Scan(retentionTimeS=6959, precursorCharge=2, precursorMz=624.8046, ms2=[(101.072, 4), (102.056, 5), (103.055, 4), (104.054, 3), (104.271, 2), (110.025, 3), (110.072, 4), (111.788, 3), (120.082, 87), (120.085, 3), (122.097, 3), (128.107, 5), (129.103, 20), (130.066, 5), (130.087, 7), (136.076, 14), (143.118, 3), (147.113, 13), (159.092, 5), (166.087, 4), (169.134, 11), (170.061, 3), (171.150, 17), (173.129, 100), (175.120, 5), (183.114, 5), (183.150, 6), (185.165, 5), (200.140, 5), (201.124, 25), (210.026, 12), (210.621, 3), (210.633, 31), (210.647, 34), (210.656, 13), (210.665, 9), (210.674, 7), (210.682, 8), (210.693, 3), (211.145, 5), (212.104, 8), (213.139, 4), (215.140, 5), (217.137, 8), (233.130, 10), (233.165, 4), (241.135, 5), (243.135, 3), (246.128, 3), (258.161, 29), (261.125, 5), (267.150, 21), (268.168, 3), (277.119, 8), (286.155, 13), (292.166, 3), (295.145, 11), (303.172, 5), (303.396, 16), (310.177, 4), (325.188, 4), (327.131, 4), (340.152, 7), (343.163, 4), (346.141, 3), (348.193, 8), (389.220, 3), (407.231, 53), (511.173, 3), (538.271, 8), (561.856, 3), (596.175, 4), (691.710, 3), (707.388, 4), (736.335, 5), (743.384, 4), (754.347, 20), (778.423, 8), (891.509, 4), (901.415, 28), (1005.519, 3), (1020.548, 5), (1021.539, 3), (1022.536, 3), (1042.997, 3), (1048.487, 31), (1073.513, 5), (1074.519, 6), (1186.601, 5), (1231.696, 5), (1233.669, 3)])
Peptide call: SIFFESMPYK - 99%
Modified residues: none
Matched intensity: 54%
Bond coverage: 7 of 9
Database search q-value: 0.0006
Protein: Serine hydroxymethyltransferase (Shmt, Q9W457)
Location: 219-228
Precursor neutral mass: 1247.595 Da
Stretches of unproven order: S1-I2, E5-S6
Ions assigned: 102.06 = immonium E; 104.05 = immonium M; 120.08 = immonium F; 129.10 = y1-H2O; 130.09 = y1-NH3; 136.08 = immonium Y; 147.11 = y1; 173.13 = a2; 183.11 = b2-H2O; 201.12 = b2; 233.13 = int(PY-CO); 261.13 = int(PY); 267.15 = int(FF-CO); 277.12 = int(FE); 292.17 = y2-H2O; 295.15 = int(FF); 310.18 = y2; 348.19 = b3; 389.22 = y3-H2O; 407.23 = y3; 538.27 = y4; 736.34 = y6-H2O; 754.35 = y6; 901.42 = y7; 1048.49 = y8

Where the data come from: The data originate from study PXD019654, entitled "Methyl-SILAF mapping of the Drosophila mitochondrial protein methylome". Organism of origin: Drosophila melanogaster. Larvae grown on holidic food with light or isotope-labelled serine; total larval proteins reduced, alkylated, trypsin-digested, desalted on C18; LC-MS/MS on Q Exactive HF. Digestion of the proteins employed trypsin. The data were collected using HCD fragmentation.